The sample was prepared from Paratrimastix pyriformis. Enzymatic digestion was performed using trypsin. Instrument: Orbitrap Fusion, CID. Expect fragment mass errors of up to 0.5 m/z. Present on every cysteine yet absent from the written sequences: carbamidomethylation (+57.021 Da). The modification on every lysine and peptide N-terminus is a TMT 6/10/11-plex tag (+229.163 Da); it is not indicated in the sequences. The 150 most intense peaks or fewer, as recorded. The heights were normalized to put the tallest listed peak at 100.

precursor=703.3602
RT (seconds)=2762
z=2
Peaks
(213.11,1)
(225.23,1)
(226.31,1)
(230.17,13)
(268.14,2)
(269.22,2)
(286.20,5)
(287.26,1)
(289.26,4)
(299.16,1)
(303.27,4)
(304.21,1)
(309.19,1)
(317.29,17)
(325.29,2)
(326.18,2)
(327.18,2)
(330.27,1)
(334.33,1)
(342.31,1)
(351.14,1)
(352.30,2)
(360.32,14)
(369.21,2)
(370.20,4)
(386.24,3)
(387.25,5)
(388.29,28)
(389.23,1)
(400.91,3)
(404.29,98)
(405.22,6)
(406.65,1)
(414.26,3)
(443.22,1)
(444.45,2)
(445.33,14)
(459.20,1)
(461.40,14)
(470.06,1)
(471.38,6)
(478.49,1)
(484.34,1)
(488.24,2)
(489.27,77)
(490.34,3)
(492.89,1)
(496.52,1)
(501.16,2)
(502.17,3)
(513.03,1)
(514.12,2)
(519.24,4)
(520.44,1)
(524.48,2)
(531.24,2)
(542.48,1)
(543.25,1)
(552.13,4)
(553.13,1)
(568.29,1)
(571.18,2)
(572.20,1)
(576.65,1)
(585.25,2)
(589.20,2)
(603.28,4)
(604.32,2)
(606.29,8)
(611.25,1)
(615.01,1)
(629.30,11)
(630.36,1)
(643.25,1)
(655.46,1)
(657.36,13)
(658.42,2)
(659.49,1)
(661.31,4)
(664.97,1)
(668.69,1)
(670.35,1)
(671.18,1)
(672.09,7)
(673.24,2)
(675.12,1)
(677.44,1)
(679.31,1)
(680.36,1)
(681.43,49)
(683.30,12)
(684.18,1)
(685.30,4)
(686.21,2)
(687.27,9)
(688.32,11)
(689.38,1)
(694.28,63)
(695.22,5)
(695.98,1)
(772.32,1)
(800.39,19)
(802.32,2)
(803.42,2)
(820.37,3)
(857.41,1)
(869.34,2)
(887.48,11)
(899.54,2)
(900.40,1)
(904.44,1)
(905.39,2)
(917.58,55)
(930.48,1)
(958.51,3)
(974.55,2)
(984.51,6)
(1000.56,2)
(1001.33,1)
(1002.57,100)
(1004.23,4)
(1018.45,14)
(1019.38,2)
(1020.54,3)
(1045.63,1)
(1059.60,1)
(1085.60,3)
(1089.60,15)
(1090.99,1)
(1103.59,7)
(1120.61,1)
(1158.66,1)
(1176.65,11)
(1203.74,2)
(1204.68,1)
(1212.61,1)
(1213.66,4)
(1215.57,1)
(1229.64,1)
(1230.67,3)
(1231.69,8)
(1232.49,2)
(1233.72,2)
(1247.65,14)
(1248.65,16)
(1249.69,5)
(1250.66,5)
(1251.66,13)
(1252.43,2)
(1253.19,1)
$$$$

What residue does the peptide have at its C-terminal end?
R, that is, arginine.

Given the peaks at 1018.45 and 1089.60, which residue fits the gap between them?
The distance between the peaks is 71.15, which fits the residue mass of alanine (A), 71.04.

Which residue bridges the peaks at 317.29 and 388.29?
The gap amounts to 71.00; the matching residue is alanine (A) at residue mass 71.04.

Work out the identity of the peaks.
y2 +QR: 303.27
y3 +T: 404.29
y4 +D: 519.24
y5 +S: 606.29
y7 +DV: 820.37
y8 +P: 917.58
y9 +T: 1018.45
y10 +A: 1089.60
b1 +S: 317.29
b2 +A: 388.29
b3 +T: 489.27
b6 +PDV: 800.39
b7 +S: 887.48
b8 +D: 1002.57
b9 +T: 1103.59
b10 +Q: 1231.69
y2-NH3: 286.20
y3-H2O: 386.24
y3-NH3: 387.25
y6-NH3: 688.32
b2-H2O: 370.20
b3-H2O: 471.38
b8-H2O: 984.51
b9-H2O: 1085.60
b10-H2O: 1213.66
a1: 289.26
a2: 360.32
a3: 461.40
a8: 974.55
parent-H2O 2+: 694.28
b2 M+1: 389.23
y3 M+1: 405.22
b3 M+1: 490.34
y4 M+1: 520.44
y6-NH3 M+1: 689.38
y9 M+1: 1019.38

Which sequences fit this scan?
SATPDVSDTQR
How sure: 99%

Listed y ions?
y2, y3, y4, y5, y7, y8, y9 and y10.

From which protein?
Hect e3 ubiquitin (PAPYR_1163, A0ABQ8UUA3), residues 502 to 512; the same sequence is also encoded elsewhere (other genes: 1).